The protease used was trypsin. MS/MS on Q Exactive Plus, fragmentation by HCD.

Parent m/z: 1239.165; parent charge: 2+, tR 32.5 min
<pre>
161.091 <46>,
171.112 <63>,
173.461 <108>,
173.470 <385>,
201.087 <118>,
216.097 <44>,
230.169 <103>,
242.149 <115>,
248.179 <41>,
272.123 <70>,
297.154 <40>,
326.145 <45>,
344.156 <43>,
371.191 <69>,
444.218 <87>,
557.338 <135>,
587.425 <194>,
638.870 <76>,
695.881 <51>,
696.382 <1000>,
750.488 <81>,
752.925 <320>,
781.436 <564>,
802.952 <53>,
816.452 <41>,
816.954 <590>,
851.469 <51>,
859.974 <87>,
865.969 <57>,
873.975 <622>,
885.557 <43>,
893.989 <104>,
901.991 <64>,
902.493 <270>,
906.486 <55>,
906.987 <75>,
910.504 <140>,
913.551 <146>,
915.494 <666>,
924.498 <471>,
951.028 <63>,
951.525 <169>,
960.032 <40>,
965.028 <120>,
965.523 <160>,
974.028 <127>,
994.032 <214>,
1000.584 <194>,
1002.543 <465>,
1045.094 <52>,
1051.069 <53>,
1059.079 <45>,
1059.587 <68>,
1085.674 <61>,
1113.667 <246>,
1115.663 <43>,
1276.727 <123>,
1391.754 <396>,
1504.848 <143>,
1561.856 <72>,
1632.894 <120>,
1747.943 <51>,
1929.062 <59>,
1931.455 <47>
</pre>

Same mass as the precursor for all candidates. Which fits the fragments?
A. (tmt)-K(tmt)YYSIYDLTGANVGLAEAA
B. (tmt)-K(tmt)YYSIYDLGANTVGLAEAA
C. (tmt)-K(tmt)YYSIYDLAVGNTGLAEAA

B fits best. b and y ions with a match: 13 for A, 18 for B and 12 for C.

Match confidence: 0.99
Ions assigned: 161.09 [y2]; 171.11 [int(LG)]; 201.09 [int(AE)]; 216.10 [int(NT)]; 230.17 [intact tag]; 242.15 [int(LGA)]; 272.12 [y3-18]; 344.16 [int(GANT)]; 371.19 [int(GLAE)]; 587.43 [b1]; 750.49 [b2]; 781.44 [b9^2]; 816.95 [b10^2]; 873.98 [b11^2]; 885.56 [a3]; 913.55 [b3]; 915.49 [b12-18^2]; 924.50 [b12^2]; 965.03 [b13-18^2]; 965.52 [b13-17^2]; 974.03 [b13^2]; 994.03 [b14-17^2]; 1000.58 [b4]; 1002.54 [b14^2]; 1059.08 [b15^2]; 1059.59 [b15^2 isotope]; 1085.67 [a5]; 1113.67 [b5]; 1276.73 [b6]; 1391.75 [b7]; 1504.85 [b8]; 1561.86 [b9]; 1632.89 [b10]; 1929.06 [b13-18]